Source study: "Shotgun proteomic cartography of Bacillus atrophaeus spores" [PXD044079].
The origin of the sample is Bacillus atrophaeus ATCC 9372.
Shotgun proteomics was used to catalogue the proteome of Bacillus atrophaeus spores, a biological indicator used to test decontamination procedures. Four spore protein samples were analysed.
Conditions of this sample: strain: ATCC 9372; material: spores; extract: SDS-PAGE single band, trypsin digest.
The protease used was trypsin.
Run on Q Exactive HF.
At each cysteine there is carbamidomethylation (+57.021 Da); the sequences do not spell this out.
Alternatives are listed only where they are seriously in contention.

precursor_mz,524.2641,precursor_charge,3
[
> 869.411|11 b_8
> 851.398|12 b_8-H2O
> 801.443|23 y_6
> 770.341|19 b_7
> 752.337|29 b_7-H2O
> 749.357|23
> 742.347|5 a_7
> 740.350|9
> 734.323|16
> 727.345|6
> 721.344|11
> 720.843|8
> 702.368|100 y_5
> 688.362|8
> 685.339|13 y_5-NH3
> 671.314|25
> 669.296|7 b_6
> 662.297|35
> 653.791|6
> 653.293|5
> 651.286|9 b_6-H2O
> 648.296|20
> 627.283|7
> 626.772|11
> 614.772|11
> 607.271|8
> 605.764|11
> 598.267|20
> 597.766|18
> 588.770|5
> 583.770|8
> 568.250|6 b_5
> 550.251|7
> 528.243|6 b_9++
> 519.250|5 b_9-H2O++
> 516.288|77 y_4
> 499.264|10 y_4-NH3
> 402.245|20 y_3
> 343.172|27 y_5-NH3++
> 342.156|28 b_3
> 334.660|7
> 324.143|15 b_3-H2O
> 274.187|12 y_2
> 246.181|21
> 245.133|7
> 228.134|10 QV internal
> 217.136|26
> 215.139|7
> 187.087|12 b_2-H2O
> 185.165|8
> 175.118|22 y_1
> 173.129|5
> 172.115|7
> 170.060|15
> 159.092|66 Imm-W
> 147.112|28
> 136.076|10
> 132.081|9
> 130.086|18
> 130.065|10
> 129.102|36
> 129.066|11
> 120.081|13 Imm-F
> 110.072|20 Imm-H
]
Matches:
* GFHPETTVWNQVR - 99%
Formula: C71H103N21O20
Monoisotopic mass: 1569.7688 Da
Error: +1.0 ppm
Share of listed intensity explained: 54%
Bond coverage: 9 of 12
Organism: Bacillus atrophaeus
Observed mass: 1569.770 Da